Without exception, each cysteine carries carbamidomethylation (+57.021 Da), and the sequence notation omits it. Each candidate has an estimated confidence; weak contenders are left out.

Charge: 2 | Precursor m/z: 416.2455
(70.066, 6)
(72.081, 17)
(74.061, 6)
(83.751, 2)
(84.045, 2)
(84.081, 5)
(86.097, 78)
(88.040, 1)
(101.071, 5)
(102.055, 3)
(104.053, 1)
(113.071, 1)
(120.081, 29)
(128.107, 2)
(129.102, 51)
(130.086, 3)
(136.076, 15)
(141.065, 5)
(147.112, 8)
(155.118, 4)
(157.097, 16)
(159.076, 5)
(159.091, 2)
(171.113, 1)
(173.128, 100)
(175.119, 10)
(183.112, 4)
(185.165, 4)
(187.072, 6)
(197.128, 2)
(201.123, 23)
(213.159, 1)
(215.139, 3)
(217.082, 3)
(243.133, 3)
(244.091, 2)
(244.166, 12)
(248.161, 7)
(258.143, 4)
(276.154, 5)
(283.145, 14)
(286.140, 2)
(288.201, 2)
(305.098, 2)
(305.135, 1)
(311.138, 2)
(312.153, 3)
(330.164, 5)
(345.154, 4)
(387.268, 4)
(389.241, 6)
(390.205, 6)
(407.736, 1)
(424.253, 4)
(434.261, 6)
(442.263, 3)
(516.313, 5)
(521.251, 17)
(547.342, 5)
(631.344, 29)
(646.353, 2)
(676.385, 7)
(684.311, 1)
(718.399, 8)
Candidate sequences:
* ISELLEK (uncertain, 50%)
* LSEIIEK (uncertain, 50%)
I/L variants: identical fragment masses.
Measured neutral mass: 830.476 Da
Assigned peaks for the first candidate:
(70.066, 6) = ?
(72.081, 17) = ?
(74.061, 6) = ?
(83.751, 2) = ?
(84.045, 2) = E-H2O immonium
(84.081, 5) = K-NH3 immonium
(86.097, 78) = L/I immonium
(88.040, 1) = ?
(101.071, 5) = ?
(102.055, 3) = E immonium
(104.053, 1) = ?
(113.071, 1) = ?
(120.081, 29) = ?
(128.107, 2) = ?
(129.102, 51) = y1-H2O
(130.086, 3) = y1-NH3
(136.076, 15) = ?
(141.065, 5) = ?
(147.112, 8) = y1
(155.118, 4) = ?
(157.097, 16) = ?
(159.076, 5) = ?
(159.091, 2) = ?
(171.113, 1) = ?
(173.128, 100) = a2
(175.119, 10) = ?
(183.112, 4) = b2-H2O
(185.165, 4) = ?
(187.072, 6) = ?
(197.128, 2) = ?
(201.123, 23) = b2
(213.159, 1) = ?
(215.139, 3) = internal-EL-CO
(217.082, 3) = internal-SE
(243.133, 3) = internal-EL
(244.091, 2) = ?
(244.166, 12) = ?
(248.161, 7) = ?
(258.143, 4) = y2-H2O
(276.154, 5) = y2
(283.145, 14) = ?
(286.140, 2) = ?
(288.201, 2) = ?
(305.098, 2) = ?
(305.135, 1) = ?
(311.138, 2) = ?
(312.153, 3) = b3-H2O
(330.164, 5) = b3
(345.154, 4) = ?
(387.268, 4) = ?
(389.241, 6) = y3
(390.205, 6) = ?
(407.736, 1) = parent-NH3++
(424.253, 4) = ?
(434.261, 6) = ?
(442.263, 3) = ?
(516.313, 5) = ?
(521.251, 17) = ?
(547.342, 5) = ?
(631.344, 29) = ?
(646.353, 2) = ?
(676.385, 7) = ?
(684.311, 1) = ?
(718.399, 8) = y6

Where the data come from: The sample was sourced from Psylliodes chrysocephalus. Digestion of the proteins employed trypsin. Note that the data were acquired on Q Exactive with HCD fragmentation.